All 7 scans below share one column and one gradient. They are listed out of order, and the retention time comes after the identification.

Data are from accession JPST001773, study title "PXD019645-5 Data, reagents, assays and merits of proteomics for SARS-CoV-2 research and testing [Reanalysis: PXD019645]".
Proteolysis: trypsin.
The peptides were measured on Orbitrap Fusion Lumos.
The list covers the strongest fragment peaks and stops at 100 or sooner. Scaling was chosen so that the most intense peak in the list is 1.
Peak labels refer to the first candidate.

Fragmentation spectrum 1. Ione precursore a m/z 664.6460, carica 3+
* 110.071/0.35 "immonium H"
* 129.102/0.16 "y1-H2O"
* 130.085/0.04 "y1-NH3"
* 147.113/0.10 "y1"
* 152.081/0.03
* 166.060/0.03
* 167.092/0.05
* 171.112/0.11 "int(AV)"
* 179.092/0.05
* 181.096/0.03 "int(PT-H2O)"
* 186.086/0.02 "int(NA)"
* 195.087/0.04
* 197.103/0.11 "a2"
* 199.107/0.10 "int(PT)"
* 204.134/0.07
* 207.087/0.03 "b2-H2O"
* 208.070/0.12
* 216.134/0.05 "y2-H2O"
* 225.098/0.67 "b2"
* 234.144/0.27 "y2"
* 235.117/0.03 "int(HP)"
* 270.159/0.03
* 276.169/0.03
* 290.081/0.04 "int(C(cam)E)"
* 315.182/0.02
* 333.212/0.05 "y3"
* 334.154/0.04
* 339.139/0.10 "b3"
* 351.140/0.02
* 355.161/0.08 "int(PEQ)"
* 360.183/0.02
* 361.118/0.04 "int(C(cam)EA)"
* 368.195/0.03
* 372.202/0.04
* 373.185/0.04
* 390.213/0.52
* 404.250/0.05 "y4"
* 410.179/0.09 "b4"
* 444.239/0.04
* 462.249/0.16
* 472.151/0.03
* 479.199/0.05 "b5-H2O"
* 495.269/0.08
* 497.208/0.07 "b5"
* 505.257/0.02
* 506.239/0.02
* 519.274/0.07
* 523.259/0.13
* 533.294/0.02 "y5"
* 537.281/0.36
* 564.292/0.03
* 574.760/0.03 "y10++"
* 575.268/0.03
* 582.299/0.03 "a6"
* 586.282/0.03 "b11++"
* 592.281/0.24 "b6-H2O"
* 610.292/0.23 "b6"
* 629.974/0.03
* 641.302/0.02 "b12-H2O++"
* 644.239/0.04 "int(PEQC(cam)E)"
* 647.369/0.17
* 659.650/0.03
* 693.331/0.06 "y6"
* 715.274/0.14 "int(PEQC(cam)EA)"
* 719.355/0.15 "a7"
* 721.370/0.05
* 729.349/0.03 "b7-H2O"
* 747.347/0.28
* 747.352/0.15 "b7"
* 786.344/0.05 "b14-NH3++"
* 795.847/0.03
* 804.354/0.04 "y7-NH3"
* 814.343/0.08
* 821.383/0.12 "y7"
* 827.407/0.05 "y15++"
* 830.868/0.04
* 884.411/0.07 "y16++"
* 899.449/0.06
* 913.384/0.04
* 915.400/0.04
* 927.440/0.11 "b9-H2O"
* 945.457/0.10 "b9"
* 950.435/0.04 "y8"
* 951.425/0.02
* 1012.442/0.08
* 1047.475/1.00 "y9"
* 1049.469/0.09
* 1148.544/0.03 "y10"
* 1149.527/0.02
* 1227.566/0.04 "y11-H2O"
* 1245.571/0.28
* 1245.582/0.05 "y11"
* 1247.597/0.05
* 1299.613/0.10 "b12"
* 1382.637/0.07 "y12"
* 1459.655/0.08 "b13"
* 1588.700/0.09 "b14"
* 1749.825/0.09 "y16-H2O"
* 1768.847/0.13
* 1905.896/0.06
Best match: SHNASLHPTPEQC(cam)EAVSK - 99%
Elution time: 3.6 minutes

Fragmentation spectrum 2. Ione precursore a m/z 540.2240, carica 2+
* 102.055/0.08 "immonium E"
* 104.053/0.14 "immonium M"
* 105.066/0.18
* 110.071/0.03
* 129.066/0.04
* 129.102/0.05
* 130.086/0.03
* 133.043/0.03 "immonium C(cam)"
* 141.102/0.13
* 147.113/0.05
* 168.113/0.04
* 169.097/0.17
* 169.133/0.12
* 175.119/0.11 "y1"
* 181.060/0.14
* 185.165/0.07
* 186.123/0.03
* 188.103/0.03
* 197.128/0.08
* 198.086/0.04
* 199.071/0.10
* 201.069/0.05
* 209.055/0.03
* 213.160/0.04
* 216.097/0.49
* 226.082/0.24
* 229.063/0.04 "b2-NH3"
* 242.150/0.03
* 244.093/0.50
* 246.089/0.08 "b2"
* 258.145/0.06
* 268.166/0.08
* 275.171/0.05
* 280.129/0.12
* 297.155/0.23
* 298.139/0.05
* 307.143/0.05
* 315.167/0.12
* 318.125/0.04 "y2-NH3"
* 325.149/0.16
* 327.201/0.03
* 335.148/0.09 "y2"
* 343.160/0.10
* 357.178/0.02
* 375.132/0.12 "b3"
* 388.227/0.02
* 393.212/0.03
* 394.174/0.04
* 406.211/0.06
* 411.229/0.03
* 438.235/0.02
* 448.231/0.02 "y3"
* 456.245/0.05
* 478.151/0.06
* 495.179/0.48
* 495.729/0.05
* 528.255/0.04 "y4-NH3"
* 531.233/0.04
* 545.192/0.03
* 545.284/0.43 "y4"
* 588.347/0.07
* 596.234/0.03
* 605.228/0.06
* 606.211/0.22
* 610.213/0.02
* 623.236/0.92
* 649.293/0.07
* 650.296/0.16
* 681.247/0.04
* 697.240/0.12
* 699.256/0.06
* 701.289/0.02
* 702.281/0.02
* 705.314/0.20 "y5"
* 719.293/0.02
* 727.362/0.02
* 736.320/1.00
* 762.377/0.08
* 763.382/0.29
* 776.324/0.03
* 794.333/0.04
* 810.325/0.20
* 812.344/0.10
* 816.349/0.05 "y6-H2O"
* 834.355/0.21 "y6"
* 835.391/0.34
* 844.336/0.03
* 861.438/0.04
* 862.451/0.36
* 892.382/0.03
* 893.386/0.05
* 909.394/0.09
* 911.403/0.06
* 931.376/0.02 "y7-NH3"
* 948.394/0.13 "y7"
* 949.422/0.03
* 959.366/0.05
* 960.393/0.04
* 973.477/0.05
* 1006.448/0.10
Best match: MNEC(cam)PIC(cam)R - 99%
Apparently also in the isolation window: SQVINEMQK, charge 2, m/z 538.77; its peaks: y1 147.113, b2 216.097, y2 275.171, b3 315.167, y3 406.211, y5 649.293, y6 762.377
Elution time: 5.0 minutes

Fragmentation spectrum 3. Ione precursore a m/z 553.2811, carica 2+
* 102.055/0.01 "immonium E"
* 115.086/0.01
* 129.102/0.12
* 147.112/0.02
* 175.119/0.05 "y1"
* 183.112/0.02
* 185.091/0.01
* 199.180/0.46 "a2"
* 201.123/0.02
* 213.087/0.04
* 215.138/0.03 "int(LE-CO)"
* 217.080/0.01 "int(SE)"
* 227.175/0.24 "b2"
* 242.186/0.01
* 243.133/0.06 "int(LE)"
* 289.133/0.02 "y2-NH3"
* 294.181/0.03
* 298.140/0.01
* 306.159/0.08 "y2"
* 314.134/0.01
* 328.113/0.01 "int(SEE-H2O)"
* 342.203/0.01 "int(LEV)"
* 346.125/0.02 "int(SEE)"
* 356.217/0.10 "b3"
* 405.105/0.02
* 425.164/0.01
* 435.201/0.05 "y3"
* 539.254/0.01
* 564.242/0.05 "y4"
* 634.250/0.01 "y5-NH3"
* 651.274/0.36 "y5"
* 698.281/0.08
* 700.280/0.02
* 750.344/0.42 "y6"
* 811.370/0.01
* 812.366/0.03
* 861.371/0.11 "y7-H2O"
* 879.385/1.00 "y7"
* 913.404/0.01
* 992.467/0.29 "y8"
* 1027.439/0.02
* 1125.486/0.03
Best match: ILEVSEEMR - 99%
Elution time: 8.5 minutes

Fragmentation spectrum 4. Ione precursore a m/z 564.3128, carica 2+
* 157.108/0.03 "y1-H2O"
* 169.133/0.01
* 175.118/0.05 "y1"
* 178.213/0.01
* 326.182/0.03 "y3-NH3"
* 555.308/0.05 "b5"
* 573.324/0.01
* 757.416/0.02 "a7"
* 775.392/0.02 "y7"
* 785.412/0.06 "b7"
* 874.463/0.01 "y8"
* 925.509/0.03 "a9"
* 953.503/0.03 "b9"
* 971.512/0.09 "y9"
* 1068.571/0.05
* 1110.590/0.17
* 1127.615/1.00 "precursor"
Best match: RPVAMVMPAR - 99%
Elution time: 6.0 minutes

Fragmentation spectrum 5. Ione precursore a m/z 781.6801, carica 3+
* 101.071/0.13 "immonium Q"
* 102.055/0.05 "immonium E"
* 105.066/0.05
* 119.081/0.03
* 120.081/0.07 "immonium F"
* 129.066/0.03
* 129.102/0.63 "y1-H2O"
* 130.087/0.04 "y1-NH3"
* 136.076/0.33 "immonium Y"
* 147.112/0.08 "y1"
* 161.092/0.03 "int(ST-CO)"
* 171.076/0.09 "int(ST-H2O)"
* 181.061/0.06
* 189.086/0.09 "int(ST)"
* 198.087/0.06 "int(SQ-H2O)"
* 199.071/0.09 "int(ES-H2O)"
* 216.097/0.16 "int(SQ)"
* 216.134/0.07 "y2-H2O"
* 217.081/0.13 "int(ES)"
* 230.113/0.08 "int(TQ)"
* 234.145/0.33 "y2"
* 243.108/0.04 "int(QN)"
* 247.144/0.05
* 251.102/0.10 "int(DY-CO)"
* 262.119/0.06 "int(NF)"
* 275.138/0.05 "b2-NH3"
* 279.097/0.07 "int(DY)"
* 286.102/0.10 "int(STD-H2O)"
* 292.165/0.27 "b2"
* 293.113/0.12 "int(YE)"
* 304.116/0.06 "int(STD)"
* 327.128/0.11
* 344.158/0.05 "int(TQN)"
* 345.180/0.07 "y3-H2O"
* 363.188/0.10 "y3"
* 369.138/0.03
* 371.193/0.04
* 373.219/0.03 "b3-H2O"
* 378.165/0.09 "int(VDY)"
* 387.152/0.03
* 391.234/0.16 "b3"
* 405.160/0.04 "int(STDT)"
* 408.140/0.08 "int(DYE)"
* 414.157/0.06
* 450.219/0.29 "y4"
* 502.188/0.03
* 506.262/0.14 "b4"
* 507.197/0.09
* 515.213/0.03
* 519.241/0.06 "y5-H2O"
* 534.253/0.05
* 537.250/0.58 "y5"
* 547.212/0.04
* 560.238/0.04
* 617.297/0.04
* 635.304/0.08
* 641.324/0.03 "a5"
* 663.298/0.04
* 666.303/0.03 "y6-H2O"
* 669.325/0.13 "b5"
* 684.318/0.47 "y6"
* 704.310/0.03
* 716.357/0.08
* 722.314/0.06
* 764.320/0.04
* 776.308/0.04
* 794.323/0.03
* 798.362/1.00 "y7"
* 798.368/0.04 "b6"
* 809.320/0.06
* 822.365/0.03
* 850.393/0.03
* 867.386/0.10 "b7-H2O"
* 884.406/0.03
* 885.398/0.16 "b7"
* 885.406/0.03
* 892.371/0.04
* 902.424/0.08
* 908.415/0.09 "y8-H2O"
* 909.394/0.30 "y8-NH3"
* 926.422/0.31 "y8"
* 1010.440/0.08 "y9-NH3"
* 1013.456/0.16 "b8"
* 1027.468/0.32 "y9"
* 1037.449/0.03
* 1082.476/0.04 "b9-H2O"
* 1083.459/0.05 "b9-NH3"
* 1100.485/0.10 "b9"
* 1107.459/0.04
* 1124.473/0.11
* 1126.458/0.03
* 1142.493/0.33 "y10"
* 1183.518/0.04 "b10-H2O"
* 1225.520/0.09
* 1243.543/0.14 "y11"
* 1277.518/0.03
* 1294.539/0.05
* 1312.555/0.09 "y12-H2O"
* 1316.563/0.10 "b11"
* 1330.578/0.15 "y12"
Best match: YKVDYESQSTDTQNFSSESK - 99%
Elution time: 6.6 minutes

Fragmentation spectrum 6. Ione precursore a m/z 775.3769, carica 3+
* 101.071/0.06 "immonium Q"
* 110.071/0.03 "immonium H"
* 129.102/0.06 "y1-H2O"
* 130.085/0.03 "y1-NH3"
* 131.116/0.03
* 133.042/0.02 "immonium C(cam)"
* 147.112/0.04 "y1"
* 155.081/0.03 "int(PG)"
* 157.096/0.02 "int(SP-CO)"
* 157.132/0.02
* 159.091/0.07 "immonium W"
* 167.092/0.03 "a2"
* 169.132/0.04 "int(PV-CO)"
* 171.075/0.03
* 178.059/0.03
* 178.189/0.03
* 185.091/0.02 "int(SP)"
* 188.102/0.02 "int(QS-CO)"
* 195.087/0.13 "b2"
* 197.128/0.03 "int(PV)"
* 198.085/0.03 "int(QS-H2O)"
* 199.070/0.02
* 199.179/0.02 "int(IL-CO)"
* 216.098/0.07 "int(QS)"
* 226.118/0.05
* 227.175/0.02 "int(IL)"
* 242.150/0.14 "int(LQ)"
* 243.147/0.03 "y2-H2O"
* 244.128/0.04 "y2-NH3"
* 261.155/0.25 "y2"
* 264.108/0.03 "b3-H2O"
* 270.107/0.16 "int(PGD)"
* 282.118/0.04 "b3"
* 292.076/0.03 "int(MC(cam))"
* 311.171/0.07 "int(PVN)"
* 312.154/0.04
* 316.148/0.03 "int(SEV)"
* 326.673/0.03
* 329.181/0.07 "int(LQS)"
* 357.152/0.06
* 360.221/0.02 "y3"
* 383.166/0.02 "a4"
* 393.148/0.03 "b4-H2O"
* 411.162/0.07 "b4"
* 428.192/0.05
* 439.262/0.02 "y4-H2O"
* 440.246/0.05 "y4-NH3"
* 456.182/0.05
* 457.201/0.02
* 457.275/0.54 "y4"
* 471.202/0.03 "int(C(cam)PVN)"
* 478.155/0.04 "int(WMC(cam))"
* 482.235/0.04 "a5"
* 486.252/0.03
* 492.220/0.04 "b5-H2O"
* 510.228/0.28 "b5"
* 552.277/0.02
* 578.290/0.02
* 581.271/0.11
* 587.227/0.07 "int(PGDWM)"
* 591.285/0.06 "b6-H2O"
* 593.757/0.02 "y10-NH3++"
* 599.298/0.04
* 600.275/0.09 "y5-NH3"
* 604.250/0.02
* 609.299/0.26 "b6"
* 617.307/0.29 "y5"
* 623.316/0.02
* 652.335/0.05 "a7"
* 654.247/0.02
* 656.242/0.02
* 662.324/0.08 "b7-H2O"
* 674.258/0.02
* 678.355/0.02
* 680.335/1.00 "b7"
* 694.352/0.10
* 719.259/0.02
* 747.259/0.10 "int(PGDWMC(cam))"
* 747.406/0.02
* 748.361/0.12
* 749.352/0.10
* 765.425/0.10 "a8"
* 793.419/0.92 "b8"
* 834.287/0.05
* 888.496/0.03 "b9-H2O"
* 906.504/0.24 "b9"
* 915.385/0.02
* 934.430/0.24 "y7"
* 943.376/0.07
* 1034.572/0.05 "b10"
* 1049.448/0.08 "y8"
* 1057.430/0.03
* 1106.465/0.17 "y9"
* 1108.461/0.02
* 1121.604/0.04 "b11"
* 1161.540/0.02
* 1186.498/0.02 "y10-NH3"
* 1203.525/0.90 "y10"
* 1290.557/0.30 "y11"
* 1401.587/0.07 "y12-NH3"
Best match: GHSEVVAILQSPGDWMC(cam)PVNK - 99%
Elution time: 13.2 minutes

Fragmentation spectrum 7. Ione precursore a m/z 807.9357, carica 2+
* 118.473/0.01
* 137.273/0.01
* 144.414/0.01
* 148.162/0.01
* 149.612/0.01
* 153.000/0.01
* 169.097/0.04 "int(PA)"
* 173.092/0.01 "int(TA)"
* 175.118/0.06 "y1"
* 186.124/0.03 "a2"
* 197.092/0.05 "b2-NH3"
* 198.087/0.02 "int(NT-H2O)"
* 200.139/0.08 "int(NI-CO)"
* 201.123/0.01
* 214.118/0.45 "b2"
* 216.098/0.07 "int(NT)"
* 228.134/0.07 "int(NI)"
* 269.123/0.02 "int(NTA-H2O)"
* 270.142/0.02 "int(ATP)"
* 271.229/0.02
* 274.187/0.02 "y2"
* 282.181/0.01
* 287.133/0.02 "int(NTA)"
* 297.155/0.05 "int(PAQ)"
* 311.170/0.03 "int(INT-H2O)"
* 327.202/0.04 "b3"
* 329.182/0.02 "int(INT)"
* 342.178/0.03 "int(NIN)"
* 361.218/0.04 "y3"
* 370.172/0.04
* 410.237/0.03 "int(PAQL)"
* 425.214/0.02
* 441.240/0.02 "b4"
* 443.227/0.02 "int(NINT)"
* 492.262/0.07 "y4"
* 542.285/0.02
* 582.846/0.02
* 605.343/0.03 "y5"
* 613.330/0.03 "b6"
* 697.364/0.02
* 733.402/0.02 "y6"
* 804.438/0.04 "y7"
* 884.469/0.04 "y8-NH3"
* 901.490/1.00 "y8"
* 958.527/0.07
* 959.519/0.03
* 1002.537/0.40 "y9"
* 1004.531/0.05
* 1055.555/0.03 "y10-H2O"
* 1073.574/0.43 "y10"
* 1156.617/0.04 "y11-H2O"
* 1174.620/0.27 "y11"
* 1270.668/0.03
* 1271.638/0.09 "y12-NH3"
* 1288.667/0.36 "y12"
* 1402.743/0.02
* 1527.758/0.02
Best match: VNINTATPAQLMSVR - 99%
Elution time: 11.7 minutes